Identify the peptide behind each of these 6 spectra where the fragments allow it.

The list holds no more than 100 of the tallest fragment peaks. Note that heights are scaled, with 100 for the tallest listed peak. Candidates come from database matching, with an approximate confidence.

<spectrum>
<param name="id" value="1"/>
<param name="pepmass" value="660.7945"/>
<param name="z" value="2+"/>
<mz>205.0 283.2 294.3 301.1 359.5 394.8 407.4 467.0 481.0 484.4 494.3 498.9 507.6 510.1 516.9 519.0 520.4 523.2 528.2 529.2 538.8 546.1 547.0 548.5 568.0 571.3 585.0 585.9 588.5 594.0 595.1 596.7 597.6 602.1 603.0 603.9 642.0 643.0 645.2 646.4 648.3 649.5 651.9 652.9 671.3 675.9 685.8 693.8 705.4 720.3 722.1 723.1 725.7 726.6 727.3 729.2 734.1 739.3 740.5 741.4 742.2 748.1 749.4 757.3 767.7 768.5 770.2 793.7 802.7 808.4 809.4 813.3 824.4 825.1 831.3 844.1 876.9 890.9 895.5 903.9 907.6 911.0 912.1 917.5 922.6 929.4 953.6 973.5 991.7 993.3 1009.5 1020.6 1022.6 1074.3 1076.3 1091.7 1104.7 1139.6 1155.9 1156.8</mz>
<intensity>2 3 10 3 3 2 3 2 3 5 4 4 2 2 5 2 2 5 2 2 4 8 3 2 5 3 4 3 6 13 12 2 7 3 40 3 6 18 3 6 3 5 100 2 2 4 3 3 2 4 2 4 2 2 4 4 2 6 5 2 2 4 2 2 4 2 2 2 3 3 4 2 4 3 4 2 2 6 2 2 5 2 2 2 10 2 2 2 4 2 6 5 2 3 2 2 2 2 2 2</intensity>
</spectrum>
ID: AGTANS(+79.97)GTSSIFK
Reliability: 0.95
Modified residues: phosphorylation on S6
Theoretical neutral mass: 1319.5759 Da
Bond coverage: 5 of 12
Neutral mass: 1319.574 Da
Labelled peaks: 294.3 y2 | 407.4 y3 | 494.3 y4 | 1020.6 y9 | 1091.7 y10 | 301.1 b4 | 808.4 y8-H3PO4 | 922.6 y9-H3PO4 | 283.2 b4-H2O | 484.4 b6-H3PO4 | 729.2 b9-H3PO4 | 809.4 b9-H2O | 929.4 b11-H3PO4 | 1009.5 b11-H2O | 651.9 prec-H2O²⁺

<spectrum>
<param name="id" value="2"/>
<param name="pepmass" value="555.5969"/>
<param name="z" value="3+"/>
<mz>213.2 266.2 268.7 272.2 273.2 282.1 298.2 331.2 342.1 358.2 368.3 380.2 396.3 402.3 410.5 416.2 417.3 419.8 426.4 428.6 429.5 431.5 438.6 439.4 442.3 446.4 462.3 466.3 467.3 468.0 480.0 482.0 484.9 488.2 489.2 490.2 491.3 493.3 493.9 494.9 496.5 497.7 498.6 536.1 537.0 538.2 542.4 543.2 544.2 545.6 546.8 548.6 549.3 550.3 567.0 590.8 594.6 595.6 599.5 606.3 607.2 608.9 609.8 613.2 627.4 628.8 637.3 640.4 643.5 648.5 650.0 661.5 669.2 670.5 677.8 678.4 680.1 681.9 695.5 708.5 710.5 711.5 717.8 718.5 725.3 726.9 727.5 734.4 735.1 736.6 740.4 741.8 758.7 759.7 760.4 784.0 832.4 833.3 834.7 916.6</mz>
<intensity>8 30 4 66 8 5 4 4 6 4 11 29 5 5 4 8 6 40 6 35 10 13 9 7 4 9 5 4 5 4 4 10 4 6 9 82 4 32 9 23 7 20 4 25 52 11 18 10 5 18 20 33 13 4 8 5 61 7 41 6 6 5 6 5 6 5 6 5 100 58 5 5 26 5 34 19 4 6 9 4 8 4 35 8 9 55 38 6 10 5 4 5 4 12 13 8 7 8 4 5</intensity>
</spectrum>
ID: VLS(+79.97)PVQKPEAPS(+79.97)PR
Reliability: 0.99
Modified residues: phosphorylation on S3 and phosphorylation on S12
Theoretical neutral mass: 1663.7736 Da
Bond coverage: 7 of 13
Neutral mass: 1663.769 Da
Labelled peaks: 272.2 y2 | 536.1 y4 | 607.2 y5 | 833.3 y7 | 545.6 y9²⁺ | 643.5 y11²⁺ | 726.9 y12²⁺ | 213.2 b2 | 380.2 b3 | 832.4 b7 | 677.8 y12-H3PO4²⁺ | 282.1 b3-H3PO4 | 606.3 b6-H3PO4 | 416.2 b8-H3PO4²⁺ | 648.5 b12-H3PO4²⁺ | 594.6 y10²⁺ or y11-H3PO4²⁺

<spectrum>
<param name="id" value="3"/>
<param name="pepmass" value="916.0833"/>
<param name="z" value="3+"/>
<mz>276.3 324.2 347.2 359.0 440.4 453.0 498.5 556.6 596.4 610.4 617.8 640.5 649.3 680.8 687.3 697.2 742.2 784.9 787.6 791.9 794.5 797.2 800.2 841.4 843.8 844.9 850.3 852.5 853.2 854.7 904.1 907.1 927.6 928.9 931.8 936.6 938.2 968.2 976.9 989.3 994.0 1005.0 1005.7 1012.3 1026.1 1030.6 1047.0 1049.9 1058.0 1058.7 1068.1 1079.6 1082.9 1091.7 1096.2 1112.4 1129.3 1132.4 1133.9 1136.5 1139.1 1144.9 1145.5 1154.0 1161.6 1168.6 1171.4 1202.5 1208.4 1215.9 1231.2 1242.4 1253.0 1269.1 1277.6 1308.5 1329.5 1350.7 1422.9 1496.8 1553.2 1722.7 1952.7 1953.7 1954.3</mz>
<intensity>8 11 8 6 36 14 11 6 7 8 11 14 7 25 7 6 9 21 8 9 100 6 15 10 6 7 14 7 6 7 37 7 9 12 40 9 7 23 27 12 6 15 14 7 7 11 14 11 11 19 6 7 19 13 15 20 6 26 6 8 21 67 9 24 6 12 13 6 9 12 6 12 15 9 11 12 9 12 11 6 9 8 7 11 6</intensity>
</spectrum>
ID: S(+79.97)IGDLTAFTAASGGGAGS(+79.97)GVDPGSLPPVK
Reliability: 0.65
Other possibilities: SIGDLT(+79.97)AFTAASGGGAGS(+79.97)GVDPGSLPPVK [0.15]; another sequence or form [0.20]
Same sequence; the site is what is uncertain.
Neutral mass: 2745.228 Da
Labelled peaks for the first candidate: 440.4 y4 | 640.5 y6 | 794.5 y8 | 931.8 y21²⁺ | 453.0 b4 | 1329.5 b14 | 841.4 b18²⁺ | 1952.7 b21 | 596.4 y13-H3PO4²⁺ | 649.3 b6-H2O | 787.6 b8-H3PO4 | 1030.6 b11-H3PO4 | 968.2 b21-H2O²⁺ | 1144.9 b25-H2O²⁺ | 976.9 b21²⁺ or b22-H3PO4²⁺ | 1005.0 y22²⁺ or b23-H3PO4²⁺ | 1154.0 b25²⁺ or b26-H3PO4²⁺

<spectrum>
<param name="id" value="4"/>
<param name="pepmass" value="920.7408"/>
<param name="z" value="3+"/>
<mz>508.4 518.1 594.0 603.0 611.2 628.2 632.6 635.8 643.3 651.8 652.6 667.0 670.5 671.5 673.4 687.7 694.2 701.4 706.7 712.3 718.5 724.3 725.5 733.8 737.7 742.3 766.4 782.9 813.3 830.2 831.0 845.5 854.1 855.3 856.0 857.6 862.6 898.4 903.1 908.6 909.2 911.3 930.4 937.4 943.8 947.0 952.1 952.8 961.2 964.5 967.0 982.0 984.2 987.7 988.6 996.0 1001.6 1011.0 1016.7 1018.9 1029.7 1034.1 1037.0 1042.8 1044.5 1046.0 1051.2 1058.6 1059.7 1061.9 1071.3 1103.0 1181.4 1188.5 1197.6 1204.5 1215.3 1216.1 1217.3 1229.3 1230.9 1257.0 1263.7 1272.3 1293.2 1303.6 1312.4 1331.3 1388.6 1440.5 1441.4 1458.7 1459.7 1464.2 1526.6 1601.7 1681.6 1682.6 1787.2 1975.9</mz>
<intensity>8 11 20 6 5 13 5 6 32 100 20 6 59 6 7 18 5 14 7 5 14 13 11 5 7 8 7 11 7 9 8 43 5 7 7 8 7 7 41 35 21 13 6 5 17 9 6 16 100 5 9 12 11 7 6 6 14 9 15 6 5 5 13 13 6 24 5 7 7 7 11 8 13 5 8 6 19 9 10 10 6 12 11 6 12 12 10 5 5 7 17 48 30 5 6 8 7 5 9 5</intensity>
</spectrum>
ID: SSDS(+79.97)GNLVSGSSATGAPGSPT(+79.97)LPAAVNAK
Reliability: 0.30
Other possibilities: SS(+79.97)DSGNLVSGSSATGAPGSPT(+79.97)LPAAVNAK [0.30]; S(+79.97)SDSGNLVSGSSATGAPGSPT(+79.97)LPAAVNAK [0.10]; SSDS(+79.97)GNLVSGSSATGAPGS(+79.97)PTLPAAVNAK [0.10]; another sequence or form [0.20]
Same sequence; the site is what is uncertain.
Neutral mass: 2759.201 Da
Labelled peaks for the first candidate: 670.5 y7 | 964.5 y9 | 651.8 y13²⁺ | 687.7 y14²⁺ | 845.5 y18²⁺ | 961.2 y21²⁺ | 1011.0 y22²⁺ | 628.2 b6 | 984.2 b10 | 1071.3 b11 | 1458.7 b16 | 1215.3 b26²⁺ | 1272.3 b27²⁺ | 1044.5 y10-NH3 | 603.0 y13-H3PO4²⁺ | 667.0 y15-H3PO4²⁺ | 908.6 y20-H2O²⁺ | 1001.6 y22-H2O²⁺ | 611.2 b6-NH3 | 643.3 b7-H3PO4 | 724.3 b7-NH3 | 742.3 b8-H3PO4 | 1601.7 b19-H3PO4 | 1037.0 b22-H2O²⁺ | 671.5 y7 iso1 | 1459.7 b16 iso1

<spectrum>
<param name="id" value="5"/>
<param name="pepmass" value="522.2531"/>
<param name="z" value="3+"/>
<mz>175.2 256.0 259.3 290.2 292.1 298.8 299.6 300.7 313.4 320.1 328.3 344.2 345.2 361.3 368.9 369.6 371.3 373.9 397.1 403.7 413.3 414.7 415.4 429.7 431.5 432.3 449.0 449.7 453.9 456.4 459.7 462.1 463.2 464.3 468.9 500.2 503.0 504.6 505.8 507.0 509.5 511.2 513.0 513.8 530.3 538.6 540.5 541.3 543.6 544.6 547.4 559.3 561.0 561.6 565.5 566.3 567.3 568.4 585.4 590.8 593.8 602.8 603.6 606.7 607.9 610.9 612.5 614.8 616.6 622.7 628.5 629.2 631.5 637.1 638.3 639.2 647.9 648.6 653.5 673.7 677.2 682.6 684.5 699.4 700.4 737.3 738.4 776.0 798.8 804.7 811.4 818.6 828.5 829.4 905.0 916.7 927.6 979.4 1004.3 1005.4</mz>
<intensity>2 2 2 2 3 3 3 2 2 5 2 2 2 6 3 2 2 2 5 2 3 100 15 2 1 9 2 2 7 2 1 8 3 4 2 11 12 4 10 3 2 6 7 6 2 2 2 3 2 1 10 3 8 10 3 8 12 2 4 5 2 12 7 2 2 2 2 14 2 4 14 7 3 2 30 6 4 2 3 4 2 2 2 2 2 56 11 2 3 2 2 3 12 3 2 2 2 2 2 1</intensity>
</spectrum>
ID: RVS(+79.97)SGAVPGLEAADR
Reliability: 0.60
Other possibilities: RVSS(+79.97)GAVPGLEAADR [0.40]
Same sequence; the site is what is uncertain.
Neutral mass: 1563.737 Da
Labelled peaks for the first candidate: 361.3 y3 | 432.3 y4 | 828.5 y8 | 414.7 y8²⁺ | 927.6 y9 | 464.3 y9²⁺ | 500.2 y10²⁺ | 567.3 b5 | 638.3 b6 | 737.3 b7 | 503.0 b10²⁺ | 602.8 b12²⁺ | 368.9 b8-H3PO4²⁺ | 453.9 b10-H3PO4²⁺ | 568.4 b5 iso1 | 639.2 b6 iso1 | 738.4 b7 iso1 | 829.4 y8 iso1

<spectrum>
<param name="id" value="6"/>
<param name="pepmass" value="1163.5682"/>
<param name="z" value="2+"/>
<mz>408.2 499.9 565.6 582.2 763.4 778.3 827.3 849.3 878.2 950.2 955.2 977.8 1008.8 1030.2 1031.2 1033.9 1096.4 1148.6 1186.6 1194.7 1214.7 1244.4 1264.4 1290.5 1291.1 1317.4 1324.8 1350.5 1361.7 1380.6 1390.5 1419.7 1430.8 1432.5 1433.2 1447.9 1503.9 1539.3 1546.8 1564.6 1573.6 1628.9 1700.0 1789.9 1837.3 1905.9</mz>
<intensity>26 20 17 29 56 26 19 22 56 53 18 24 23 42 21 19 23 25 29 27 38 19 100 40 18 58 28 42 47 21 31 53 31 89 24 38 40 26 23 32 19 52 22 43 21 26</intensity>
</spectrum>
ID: LTS(+79.97)ASSAPVAALDALDVGGFGGAAK
Reliability: 0.30
Other possibilities: LTSAS(+79.97)SAPVAALDALDVGGFGGAAK [0.25]; LTSASS(+79.97)APVAALDALDVGGFGGAAK [0.20]; LT(+79.97)SASSAPVAALDALDVGGFGGAAK [0.15]
Same sequence; the site is what is uncertain.
Neutral mass: 2325.122 Da
Labelled peaks for the first candidate: 763.4 y9 | 878.2 y10 | 1290.5 y14 | 1361.7 y15 | 1432.5 y16 | 1628.9 y18 | 1700.0 y19 | 1264.4 b13 | 1317.4 b14-H2O | 1350.5 b15-H3PO4 | 1564.6 b17-H3PO4 | 1905.9 b20-H2O

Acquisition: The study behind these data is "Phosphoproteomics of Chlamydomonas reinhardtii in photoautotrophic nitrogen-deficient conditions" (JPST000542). Digestion: trypsin. Spectrometer: LTQ Orbitrap. Low-resolution MS/MS; allow 0.5 m/z on fragment masses.